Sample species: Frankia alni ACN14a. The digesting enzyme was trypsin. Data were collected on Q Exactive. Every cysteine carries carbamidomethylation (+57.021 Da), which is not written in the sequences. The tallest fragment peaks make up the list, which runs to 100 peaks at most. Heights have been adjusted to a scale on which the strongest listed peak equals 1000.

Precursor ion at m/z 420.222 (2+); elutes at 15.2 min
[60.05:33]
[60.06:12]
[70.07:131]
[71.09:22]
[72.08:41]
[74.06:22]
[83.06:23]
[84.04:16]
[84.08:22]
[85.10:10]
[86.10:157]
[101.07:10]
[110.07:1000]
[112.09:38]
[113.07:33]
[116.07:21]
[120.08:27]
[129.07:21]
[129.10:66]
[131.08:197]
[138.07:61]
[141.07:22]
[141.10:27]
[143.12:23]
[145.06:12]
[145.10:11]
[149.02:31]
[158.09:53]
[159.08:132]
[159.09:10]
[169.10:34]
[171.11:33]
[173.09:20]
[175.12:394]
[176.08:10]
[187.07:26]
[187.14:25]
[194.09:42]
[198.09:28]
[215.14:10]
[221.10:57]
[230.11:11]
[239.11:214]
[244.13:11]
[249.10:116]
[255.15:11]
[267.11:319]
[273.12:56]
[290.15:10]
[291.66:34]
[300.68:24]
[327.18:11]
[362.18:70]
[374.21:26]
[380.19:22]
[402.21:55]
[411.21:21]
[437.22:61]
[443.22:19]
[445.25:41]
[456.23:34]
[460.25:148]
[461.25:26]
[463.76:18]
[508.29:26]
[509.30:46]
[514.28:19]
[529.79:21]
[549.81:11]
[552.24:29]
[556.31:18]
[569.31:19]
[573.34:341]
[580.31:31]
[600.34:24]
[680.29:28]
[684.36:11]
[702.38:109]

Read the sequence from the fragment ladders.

The precursor at m/z 420.222 with charge 2+ has a neutral mass of 838.429 Da.

y ladder, read from the C-terminal end, beginning with water plus a proton (19.018):
y1 175.12: +156.10 = R
y2 290.15: +115.03 = D
y4 460.25: +170.10 = a gap, perhaps A + V, or G + L/I
y5 573.34: +113.09 = L/I
y6 702.38: +129.04 = E
Going from the last y ion to the whole peptide (MH+): 137.06 = H

b series, read from the N-terminus, beginning at a proton (1.007):
b2 267.11: +266.10 = a gap, perhaps E + H
b3 380.19: +113.08 = L/I
b4 437.22: +57.03 = G
The whole peptide (MH+ - H2O) lies 384.21 above the last b ion, matching a gap (residues unknown)

Between the cleavages of b 437.22 and y 290.15, by the precursor mass: 113.07 = L/I

Calculated mass 838.430 Da; matched peptide HEIGIDR. The masses do not tell L from I, so that choice is not read from the ladders.

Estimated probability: 99%
Peak assignments:
E-18 immonium: 84.04
L/I immonium: 86.10
H immonium: 110.07
R-17 immonium: 112.09
int IG-28: 143.12
y1-17: 158.09
int IG: 171.11
y1: 175.12
a2: 239.11
b2-18: 249.10
b2: 267.11
y2-17: 273.12
y2: 290.15
b3-18: 362.18
b3: 380.19
b4: 437.22
y4: 460.25
y5-17: 556.31
y5: 573.34
y6-18: 684.36
y6: 702.38